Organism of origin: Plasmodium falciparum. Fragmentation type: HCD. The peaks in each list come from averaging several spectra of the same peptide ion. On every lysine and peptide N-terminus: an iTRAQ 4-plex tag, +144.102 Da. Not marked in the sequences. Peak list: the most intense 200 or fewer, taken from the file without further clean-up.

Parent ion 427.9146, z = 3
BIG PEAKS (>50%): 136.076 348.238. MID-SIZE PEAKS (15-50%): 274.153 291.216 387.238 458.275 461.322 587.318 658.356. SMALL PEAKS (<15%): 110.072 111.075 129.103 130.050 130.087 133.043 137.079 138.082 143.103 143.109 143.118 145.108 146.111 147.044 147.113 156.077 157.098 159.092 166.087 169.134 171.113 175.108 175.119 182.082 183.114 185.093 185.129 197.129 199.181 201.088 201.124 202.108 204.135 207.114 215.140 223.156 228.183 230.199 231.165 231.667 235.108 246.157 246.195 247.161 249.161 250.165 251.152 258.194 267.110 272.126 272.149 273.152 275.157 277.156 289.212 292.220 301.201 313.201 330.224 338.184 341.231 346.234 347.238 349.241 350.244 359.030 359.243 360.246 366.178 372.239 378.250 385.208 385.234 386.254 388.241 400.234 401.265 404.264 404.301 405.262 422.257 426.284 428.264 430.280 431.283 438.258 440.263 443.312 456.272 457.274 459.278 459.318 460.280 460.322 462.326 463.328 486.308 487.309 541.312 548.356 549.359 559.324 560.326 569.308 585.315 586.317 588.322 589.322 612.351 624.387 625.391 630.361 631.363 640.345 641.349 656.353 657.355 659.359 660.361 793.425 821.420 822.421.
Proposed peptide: EIAEAYLGK
Assignment confidence: 99%
Formula: C53[13C]6H96N12[15N]2O17
Theoretical neutral mass: 1280.7220 Da
Cleavages seen: 8 of 8
Annotation: 291.22 = y1 | 348.24 = y2 | 461.32 = y3 | 231.17 = y3^2 | 624.39 = y4 | 274.15 = b1 | 387.24 = b2 | 458.28 = b3 | 587.32 = b4 | 658.36 = b5 | 821.42 = b6 | 330.22 = y2-18 | 443.31 = y3-18 | 440.26 = b3-18 | 569.31 = b4-18 | 640.35 = b5-18 | 246.16 = a1 | 359.24 = a2 | 430.28 = a3 | 559.32 = a4 | 630.36 = a5 | 793.43 = a6 | 143.12 = internal LG-28 | 171.11 = internal LG | 185.13 = internal IA | 201.09 = internal AE | 207.11 = internal AY-28 | 235.11 = internal AY | 249.16 = internal YL-28 | 272.13 = internal AEA | 277.16 = internal YL | 385.21 = internal IAEA | 136.08 = imm Y | 145.11 = cleaved tag | 137.08 = imm Y isotope | 138.08 = imm Y 2nd isotope | 146.11 = cleaved tag isotope | 231.67 = y3^2 isotope | 247.16 = a1 isotope | 250.17 = internal YL-28 isotope | 275.16 = b1 isotope | 292.22 = y1 isotope | 349.24 = y2 isotope | 350.24 = y2 2nd isotope | 360.25 = a2 isotope | 388.24 = b2 isotope | 431.28 = a3 isotope | 459.28 = b3 isotope | 460.28 = b3 2nd isotope | 462.33 = y3 isotope | 463.33 = y3 2nd isotope | 560.33 = a4 isotope | 588.32 = b4 isotope | 589.32 = b4 2nd isotope | 625.39 = y4 isotope | 631.36 = a5 isotope | 641.35 = b5-18 isotope | 659.36 = b5 isotope | 660.36 = b5 2nd isotope | 822.42 = b6 isotope